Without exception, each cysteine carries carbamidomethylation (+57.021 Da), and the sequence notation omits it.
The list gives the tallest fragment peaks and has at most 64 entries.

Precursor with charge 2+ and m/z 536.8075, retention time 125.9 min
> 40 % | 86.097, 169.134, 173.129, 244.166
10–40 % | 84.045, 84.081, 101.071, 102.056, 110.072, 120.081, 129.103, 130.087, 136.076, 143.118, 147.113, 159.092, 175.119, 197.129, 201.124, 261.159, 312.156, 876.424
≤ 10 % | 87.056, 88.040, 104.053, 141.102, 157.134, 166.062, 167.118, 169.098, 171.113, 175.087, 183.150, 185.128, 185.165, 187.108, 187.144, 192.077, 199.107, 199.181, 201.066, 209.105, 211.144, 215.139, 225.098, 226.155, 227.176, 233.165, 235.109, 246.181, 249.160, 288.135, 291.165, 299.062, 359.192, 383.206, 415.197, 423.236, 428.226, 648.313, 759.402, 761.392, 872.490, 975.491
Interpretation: TVLTWLDPK (0.99)
Backbone bonds with an ion: 5 of 8
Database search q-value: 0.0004
Protein match: Phosphatidylserine synthase (pssy-1, Q09643)
Protein positions: 181-189
Protein's organism: Caenorhabditis elegans
Order not fixed by the main ion series: T1-V2, T4-L6
Matched peaks:
* 86.097 = imm. L/I
* 173.129 = a2
* 244.166 = y2
* 201.124 = b2
* 147.113 = y1
* 129.103 = y1-H2O
* 84.081 = imm. K-NH3
* 130.087 = y1-NH3
* 159.092 = imm. W
* 226.155 = y2-H2O
* 872.490 = y7
* 759.402 = y6
* 415.197 = int(WLD)
* 88.040 = imm. D
* 359.192 = y3

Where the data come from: Organisms in this study: Caenorhabditis elegans and Homo sapiens. The proteins were cleaved with trypsin. The spectra come from Q Exactive HF, and fragmentation was by HCD.